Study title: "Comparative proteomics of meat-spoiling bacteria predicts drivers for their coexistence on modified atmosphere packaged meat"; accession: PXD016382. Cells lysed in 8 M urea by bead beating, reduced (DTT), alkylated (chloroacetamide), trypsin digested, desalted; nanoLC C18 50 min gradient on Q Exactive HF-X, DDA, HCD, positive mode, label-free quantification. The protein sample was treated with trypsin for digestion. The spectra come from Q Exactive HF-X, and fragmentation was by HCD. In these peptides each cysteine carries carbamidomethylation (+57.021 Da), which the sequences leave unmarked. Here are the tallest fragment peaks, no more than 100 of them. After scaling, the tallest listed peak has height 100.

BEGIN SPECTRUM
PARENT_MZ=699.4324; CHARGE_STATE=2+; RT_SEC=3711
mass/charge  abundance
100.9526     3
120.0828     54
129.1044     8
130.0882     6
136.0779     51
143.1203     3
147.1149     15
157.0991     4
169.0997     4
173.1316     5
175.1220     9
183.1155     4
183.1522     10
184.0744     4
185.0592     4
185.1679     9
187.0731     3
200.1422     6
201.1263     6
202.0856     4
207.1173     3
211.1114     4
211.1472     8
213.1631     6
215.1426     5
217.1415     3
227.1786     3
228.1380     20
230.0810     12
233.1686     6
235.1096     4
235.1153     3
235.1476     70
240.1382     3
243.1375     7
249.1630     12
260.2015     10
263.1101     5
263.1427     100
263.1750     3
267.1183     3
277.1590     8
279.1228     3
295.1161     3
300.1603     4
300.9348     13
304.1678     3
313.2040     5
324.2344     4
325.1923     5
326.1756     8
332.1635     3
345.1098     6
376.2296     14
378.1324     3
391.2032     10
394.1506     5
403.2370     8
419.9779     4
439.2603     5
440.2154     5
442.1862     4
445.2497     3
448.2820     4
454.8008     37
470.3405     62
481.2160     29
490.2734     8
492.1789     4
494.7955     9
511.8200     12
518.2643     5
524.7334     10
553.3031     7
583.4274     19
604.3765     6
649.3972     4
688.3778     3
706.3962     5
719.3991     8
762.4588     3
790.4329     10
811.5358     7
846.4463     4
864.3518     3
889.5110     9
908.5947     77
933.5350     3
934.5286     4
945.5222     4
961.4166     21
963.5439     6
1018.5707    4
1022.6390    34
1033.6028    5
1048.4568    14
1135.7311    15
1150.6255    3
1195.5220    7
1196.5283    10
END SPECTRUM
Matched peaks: 147.1149 [y1], 260.2015 [y2], 470.3405 [y4], 583.4274 [y5], 811.5358 [y7], 908.5947 [y8], 454.8008 [y8(2+)], 1022.6390 [y9], 511.8200 [y9(2+)], 1135.7311 [y10], 263.1427 [b2], 376.2296 [b3], 490.2734 [b4], 129.1044 [y1-18], 130.0882 [y1-17], 235.1476 [a2], 183.1522 [internal PI-28], 200.1422 [internal IN-28], 211.1472 [internal PI], 227.1786 [internal IL], 228.1380 [internal IN], 249.1630 [internal YI-28], 277.1590 [internal YI], 324.2344 [internal IPI], 325.1923 [internal INP], 326.1756 [internal PID], 391.2032 [internal YIN], 439.2603 [internal PIDI], 649.3972 [internal PIDIPI], 136.0779 [Y immonium]
Putative IDs:
- VYINPIDIPILK, probability 0.99
Chemical formula: C68H112N14O17
Calculated monoisotopic mass: 1396.8330 Da
Precursor mass error: +12.3 ppm
Intensity explained: 59%
Bonds covered: 8 of 11
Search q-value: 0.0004
Species: Brochothrix thermosphacta
Order not fixed by the main ion series: V1-Y2, I6-D7, P9-I10